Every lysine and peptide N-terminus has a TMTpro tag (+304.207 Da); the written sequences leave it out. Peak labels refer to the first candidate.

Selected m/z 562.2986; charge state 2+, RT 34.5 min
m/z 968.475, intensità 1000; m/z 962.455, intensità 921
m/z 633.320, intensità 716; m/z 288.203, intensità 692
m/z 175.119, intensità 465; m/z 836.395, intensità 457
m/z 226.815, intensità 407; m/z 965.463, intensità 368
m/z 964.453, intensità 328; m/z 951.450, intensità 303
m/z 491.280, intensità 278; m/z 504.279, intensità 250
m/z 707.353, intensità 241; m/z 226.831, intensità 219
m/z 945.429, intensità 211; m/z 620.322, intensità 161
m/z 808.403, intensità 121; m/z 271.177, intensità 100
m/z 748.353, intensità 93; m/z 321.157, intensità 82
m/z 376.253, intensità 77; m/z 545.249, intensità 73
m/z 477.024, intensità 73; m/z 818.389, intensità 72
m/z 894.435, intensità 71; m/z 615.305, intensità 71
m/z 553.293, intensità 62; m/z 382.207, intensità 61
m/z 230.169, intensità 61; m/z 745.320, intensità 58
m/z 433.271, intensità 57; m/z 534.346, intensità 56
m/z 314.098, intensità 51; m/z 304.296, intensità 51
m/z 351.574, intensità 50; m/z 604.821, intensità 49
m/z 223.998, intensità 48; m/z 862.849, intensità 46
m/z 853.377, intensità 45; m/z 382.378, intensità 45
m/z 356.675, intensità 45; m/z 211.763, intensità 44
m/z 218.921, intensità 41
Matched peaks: 175.119 y1, 271.177 y2-NH3, 288.203 y2, 376.253 b1, 491.280 b2, 504.279 y4, 553.293 p-H2O++, 615.305 y5-H2O, 620.322 b3, 633.320 y5, 707.353 b4, 748.353 y6, 808.403 a5, 818.389 b5-H2O, 836.395 b5
Likeliest peptide: ADESELR - very high, 99%
Modifications: only the fixed ones; Elemental formula: C40[13C]7H79N11[15N]2O18; Monoisotopic mass: 1122.5842 Da; Share of listed intensity explained: 44%; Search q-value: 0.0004; From protein: Bacterial surface antigen (Bd2495, Q6MKB1); Location: 310-316; Measured neutral mass: 1122.583 Da

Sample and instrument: Source species: Bdellovibrio bacteriovorus HD100. Recorded for this sample: strain: HD100 and K-12 MG1655; material: cell pellet; genotype: wild type; medium: Ca/HEPES buffer. Peptides were generated by digestion with trypsin. Measured on Orbitrap Fusion Lumos.